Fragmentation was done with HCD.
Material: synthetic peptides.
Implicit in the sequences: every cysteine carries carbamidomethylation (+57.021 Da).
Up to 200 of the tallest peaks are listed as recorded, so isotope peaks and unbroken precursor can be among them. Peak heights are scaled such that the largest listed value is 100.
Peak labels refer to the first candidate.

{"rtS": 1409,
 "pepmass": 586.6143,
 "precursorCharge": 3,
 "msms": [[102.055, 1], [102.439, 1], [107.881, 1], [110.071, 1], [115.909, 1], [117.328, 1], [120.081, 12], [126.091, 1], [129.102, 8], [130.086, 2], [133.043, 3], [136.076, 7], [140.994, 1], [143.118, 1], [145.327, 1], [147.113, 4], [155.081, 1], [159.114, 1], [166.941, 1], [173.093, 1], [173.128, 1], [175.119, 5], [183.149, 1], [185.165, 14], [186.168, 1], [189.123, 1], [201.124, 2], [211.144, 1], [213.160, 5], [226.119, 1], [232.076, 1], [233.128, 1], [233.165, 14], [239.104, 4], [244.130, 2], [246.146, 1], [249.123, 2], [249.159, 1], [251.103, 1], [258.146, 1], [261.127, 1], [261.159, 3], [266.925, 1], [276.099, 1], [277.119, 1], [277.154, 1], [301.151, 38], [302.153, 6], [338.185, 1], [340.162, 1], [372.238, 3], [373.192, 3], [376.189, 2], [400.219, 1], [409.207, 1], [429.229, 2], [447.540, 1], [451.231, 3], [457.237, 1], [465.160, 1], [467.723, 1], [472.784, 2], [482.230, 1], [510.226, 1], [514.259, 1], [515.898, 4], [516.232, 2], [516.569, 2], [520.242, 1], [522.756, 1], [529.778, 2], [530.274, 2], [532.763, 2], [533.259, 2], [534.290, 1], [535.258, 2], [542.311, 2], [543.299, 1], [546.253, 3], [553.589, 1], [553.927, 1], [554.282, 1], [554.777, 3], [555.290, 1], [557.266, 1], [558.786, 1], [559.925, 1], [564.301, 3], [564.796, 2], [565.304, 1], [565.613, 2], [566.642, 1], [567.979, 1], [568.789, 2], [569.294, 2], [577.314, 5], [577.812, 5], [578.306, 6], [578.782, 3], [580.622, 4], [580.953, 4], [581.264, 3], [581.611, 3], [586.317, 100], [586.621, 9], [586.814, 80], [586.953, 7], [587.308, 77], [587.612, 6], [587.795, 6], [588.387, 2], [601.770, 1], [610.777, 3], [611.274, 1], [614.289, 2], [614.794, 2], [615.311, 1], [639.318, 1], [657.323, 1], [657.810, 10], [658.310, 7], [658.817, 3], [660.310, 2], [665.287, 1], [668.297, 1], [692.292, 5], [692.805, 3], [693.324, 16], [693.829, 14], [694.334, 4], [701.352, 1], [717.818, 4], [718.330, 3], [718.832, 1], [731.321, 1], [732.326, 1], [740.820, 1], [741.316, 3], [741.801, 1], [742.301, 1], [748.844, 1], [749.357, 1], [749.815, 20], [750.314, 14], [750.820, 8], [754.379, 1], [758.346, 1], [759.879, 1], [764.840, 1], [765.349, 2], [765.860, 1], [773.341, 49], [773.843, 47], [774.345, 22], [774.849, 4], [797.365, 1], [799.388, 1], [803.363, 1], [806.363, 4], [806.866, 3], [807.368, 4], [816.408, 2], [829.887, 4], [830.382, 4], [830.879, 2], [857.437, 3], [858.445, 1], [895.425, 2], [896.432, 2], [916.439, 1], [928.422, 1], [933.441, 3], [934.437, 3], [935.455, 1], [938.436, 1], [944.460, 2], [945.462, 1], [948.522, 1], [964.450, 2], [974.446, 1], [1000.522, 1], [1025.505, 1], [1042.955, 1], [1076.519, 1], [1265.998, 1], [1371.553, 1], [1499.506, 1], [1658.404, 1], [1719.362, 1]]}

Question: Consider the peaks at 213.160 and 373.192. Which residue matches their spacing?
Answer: A residue mass of 160.031, that of cysteine (C) with carbamidomethylation, matches the observed gap of 160.032.

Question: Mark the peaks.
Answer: y1 175.119, y7 2+ 451.231, y8 2+ 532.763, y9 2+ 614.289, y10 2+ 657.810, y11 2+ 693.324, y12 2+ 773.341, y12 3+ 515.898, y13 2+ 829.887, y13 3+ 553.589, b2 213.160, b3 373.192, y12-NH3 2+ 764.840, a2 185.165, p-H2O 3+ 580.622, E immonium 102.055, C(cam) immonium 133.043, Y immonium 136.076, a2 isotope 186.168, y12 3+ isotope 516.232, y12 3+ 2nd isotope 516.569, y13 3+ isotope 553.927, p-H2O 3+ isotope 580.953, y9 2+ isotope 614.794, y10 2+ isotope 658.310, y10 2+ 2nd isotope 658.817, y11 2+ isotope 693.829, y11 2+ 2nd isotope 694.334, y12 2+ isotope 773.843, y12 2+ 2nd isotope 774.345, y12 2+ 3rd isotope 774.849, y13 2+ isotope 830.382, y13 2+ 2nd isotope 830.879

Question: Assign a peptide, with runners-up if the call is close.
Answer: VICASYYPSREQER (very strong, 99%)